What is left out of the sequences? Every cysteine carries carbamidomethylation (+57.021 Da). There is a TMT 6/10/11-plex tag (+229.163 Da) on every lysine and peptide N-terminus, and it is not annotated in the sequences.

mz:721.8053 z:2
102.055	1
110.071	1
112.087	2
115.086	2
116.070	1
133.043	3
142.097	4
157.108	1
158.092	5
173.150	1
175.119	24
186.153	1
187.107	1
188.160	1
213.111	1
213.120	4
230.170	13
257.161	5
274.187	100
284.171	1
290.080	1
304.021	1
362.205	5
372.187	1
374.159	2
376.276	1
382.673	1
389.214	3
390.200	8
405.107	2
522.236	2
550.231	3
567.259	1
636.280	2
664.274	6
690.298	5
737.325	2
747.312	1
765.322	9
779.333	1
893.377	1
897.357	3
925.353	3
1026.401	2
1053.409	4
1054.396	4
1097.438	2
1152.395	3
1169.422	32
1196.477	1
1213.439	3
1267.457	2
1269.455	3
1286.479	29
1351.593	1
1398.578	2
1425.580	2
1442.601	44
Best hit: CCNTCEDVR
ID confidence: very high
PTMs: only the fixed ones; Molecular formula: C51[13C]4H92N17[15N]O21S3; Mass error: +0.6 ppm; Share of listed intensity explained: 80%; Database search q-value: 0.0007; From protein: Endoplasmic reticulum-Golgi intermediate compartment protein 3 (ERGIC3, Q9Y282); Taxon: Homo sapiens; Neutral mass: 1441.596 Da; Order not fixed by the main ion series: none
Peak labels: imm. E = 102.055 | imm. R-NH3 = 112.087 | imm. C(cam) = 133.043 | y1-H2O+ = 157.108 | y1-NH3+ = 158.092 | y1+ = 175.119 | cleaved tag = 230.170 | y2-NH3+ = 257.161 | y2+ = 274.187 | internal-CE = 290.080 | a1+ = 362.205 | y3-NH3+ = 372.187 | y3+ = 389.214 | b1+ = 390.200 | internal-CED = 405.107 | a2+ = 522.236 | b2+ = 550.231 | a3+ = 636.280 | b3+ = 664.274 | a4+ = 737.325 | b4-H2O+ = 747.312 | b4+ = 765.322 | y6+ = 779.333 | y7+ = 893.377 | a5+ = 897.357 | b5+ = 925.353 | a6+ = 1026.401 | y8+ = 1053.409 | b6+ = 1054.396 | b7-NH3+ = 1152.395 | b7+ = 1169.422 | precursor+ = 1442.601

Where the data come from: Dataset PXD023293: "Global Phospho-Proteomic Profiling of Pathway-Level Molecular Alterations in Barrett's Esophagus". Origin (species): Homo sapiens. Experimental condition: material: esophageal biopsy; multiplexed: Barrett's esophagus, paired adjacent normal and non-Barrett's control biopsies. Proteins were cut into peptides with trypsin. Instrument of acquisition: Q Exactive HF-X. Fragments with a clear isotope pattern were recalculated as singly charged ions.